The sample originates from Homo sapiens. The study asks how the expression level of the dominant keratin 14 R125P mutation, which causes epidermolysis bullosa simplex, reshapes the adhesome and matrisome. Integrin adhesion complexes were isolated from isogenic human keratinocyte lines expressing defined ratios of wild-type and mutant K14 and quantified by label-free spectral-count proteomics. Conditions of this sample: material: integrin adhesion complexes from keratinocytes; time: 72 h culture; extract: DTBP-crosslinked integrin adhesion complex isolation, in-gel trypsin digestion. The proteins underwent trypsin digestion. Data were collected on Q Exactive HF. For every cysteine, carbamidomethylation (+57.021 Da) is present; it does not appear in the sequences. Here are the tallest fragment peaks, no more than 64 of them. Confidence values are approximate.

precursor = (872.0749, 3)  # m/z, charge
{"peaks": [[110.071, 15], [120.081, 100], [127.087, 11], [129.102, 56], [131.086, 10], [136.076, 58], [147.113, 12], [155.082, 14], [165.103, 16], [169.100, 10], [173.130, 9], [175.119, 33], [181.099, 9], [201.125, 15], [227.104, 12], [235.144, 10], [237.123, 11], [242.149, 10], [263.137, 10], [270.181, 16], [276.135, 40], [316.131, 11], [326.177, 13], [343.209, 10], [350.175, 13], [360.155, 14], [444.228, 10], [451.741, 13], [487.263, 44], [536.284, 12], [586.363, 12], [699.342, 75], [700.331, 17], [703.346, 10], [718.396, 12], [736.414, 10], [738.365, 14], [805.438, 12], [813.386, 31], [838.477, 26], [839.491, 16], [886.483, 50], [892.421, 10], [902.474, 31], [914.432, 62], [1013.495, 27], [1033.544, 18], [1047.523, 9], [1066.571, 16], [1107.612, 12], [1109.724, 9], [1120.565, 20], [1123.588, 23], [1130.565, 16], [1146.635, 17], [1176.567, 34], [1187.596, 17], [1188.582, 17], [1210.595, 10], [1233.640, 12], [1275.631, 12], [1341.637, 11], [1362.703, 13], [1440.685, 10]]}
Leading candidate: FQLQEVM[Oxidation]MEFQGPM[Oxidation]PAGMLIER
Probability: 70%
Other candidates: FQLQEVM[Oxidation]MEFQGPMPAGM[Oxidation]LIER - 15%; something unlisted - 15%
The peaks do not settle the modification site.
Species: Homo sapiens
Peak labels for the leading candidate: 120.08 imm. F, 886.48 y(8), 487.26 internal MLIE, 276.14 b(2), 175.12 y(1), 1123.59 y(11)-CH4SO, 1187.60 y(11), 1066.57 y(10)-CH4SO, 1130.57 y(10), 718.40 y(6), 316.13 internal M[Oxidation]PA, 892.42 b(7)